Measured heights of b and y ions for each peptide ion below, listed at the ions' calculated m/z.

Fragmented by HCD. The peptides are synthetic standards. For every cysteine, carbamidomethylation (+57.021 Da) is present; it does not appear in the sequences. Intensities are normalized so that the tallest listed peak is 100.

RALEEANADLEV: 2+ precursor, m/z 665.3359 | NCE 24
118.086;4.00 y1
247.129;17.00 y2
341.230;3.00 b3
360.213;5.00 y3
392.701;6.00 b7^2
428.220;9.00 b8^2
470.272;5.00 b4
475.240;2.00 y4
485.733;38.99 b9^2
542.275;29.00 b10^2
546.277;1.00 y5
599.315;7.00 b5
606.796;26.00 b11^2
670.352;12.00 b6
784.395;15.00 b7
855.432;20.00 b8
970.459;100.00 b9
1083.543;75.98 b10
1212.585;14.00 b11

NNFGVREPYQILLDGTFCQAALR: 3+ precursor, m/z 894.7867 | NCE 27
175.119;17.00 y1
229.093;17.00 b2
288.203;14.00 y2
359.240;14.00 y3
376.162;13.00 b3
430.277;15.00 y4
433.183;2.00 b4
532.251;5.00 b5
539.259;4.00 b9^2
558.336;11.00 y5
569.769;2.00 y10^2
603.289;91.02 b10^2
626.311;5.00 y11^2
659.831;100.00 b11^2
682.853;3.00 y12^2
688.353;7.00 b6
716.373;37.01 b12^2
718.366;37.01 y6
772.915;10.00 b13^2
817.395;18.99 b7
830.428;10.00 b14^2
858.939;2.00 b15^2
865.435;45.00 y7
909.463;3.00 b16^2
966.483;18.99 y8
1023.504;60.01 y9
1076.054;3.00 y18^2
1077.511;13.00 b9
1138.531;83.98 y10
1154.099;9.00 y20^2
1205.570;36.01 b10
1227.634;5.00 y21^2
1251.615;58.01 y11
1284.655;3.00 y22^2
1318.654;18.99 b11
1364.699;18.01 y12
1431.738;13.00 b12
1477.783;5.00 y13
1544.822;7.00 b13
1659.849;4.00 b14

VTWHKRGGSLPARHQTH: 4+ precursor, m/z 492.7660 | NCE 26
156.077;18.75 y1
201.123;12.50 b2
482.268;18.75 y13^3
527.954;25.00 y14^3
571.313;6.25 b15^3
589.980;100.00 y15^3
604.996;25.00 b16^3
623.663;68.75 y16^3

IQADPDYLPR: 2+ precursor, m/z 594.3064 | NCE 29
175.119;2.00 y1
242.150;32.01 b2
272.172;10.00 y2
313.187;5.00 b3
380.703;9.00 y6^2
385.256;5.00 y3
428.214;4.00 b4
548.319;24.00 y4
663.346;4.00 y5
760.399;100.00 y6
875.426;14.00 y7
946.463;50.00 y8
1074.521;4.00 y9

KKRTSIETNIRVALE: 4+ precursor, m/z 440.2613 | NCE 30
129.102;22.00 b2^2
148.060;52.00 y1
261.145;3.00 y2
357.735;4.00 b6^2
407.743;3.00 y7^2
422.256;8.00 b7^2
443.265;15.00 b11^3
472.780;4.00 b8^2
476.288;21.00 b12^3
499.967;100.00 b13^3
529.801;6.00 b9^2
537.662;16.00 b14^3
586.343;2.00 b10^2
587.351;4.00 y5
664.394;2.00 b11^2
700.435;2.00 y6
713.928;6.00 b12^2
749.447;52.00 b13^2

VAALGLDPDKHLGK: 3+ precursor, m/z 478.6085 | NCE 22
171.113;23.00 b2
242.150;9.00 b3
355.234;3.00 b4
397.730;6.00 y7^2
511.785;2.00 y9^2
540.296;29.00 y10^2
596.838;20.00 y11^2
632.356;100.00 y12^2
667.875;45.00 y13^2
794.452;2.00 y7

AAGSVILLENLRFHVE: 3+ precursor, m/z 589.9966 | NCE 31
143.081;77.98 b2
148.060;7.00 y1
200.103;21.00 b3
247.129;20.00 y2
287.135;21.00 b4
384.188;13.00 y3
386.203;11.00 b5
457.746;3.00 y7^2
499.287;4.00 b6
522.267;13.00 y8^2
531.256;8.00 y4
578.809;50.00 y9^2
619.367;4.00 b12^2
635.351;73.00 y10^2
687.357;13.00 y5
691.893;100.00 y11^2
692.901;31.01 b13^2
741.427;28.00 y12^2
761.430;1.00 b14^2
784.943;14.00 y13^2
800.441;8.00 y6
813.454;68.02 y14^2
848.973;14.00 y15^2
914.484;16.00 y7
1043.527;27.00 y8
1156.611;31.01 y9
1269.695;18.01 y10
1382.779;3.00 y11
1384.795;1.00 b13

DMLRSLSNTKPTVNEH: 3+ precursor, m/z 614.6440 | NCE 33
156.077;100.00 y1
247.075;6.00 b2
285.119;7.00 y2
348.669;25.00 y6^2
360.159;2.00 b3
399.162;16.00 y3
402.208;1.00 b7^2
412.717;5.00 y7^2
498.231;12.00 y4
509.753;4.00 b9^2
516.260;7.00 b4
520.262;2.00 y9^2
573.800;2.00 b10^2
599.278;12.00 y5
603.292;7.00 b5
622.327;6.00 b11^2
663.836;2.00 y12^2
672.851;2.00 b12^2
696.331;99.02 y6
716.376;10.00 b6
741.887;1.00 y13^2
779.406;2.00 b14^2
803.408;13.00 b7
824.426;4.00 y7
843.928;5.00 b15^2
917.451;25.00 b8
925.474;1.00 y8
1018.499;25.00 b9
1146.594;9.00 b10

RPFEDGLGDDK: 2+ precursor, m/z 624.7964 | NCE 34
147.113;43.99 y1
254.161;8.00 b2
262.140;100.00 y2
351.664;2.00 b6^2
377.167;10.00 y3
401.230;4.00 b3
434.188;22.00 y4
530.272;10.00 b4
546.746;3.00 y10^2
547.272;4.00 y5
604.294;25.00 y6
645.299;52.00 b5
702.321;26.00 b6
719.321;5.00 y7
815.405;17.00 b7
848.363;3.00 y8
872.426;14.00 b8
987.453;60.99 b9
995.432;3.00 y9
1092.484;7.00 y10
1102.480;31.01 b10

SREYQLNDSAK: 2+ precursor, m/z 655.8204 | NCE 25
147.113;54.98 y1
218.150;27.00 y2
244.140;3.00 b2
305.182;89.99 y3
420.209;8.00 y4
503.733;6.00 b8^2
534.252;15.00 y5
547.249;17.00 b9^2
664.305;21.00 b5
777.389;24.00 b6
891.432;20.00 b7
938.458;5.00 y8
1006.459;100.00 b8
1067.500;8.00 y9
1093.491;31.01 b9
1164.528;83.01 b10

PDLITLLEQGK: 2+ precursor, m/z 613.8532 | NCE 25
147.113;2.00 y1
204.134;5.00 y2
213.087;36.01 b2
326.171;62.01 b3
332.193;7.00 y3
439.255;31.01 b4
461.235;16.00 y4
540.303;10.00 b5
574.320;23.00 y5
653.387;10.00 b6
687.404;22.00 y6
766.471;7.00 b7
788.451;100.00 y7
895.513;4.00 b8
901.535;37.01 y8
1014.619;29.00 y9
1023.572;2.00 b9
1129.646;18.01 y10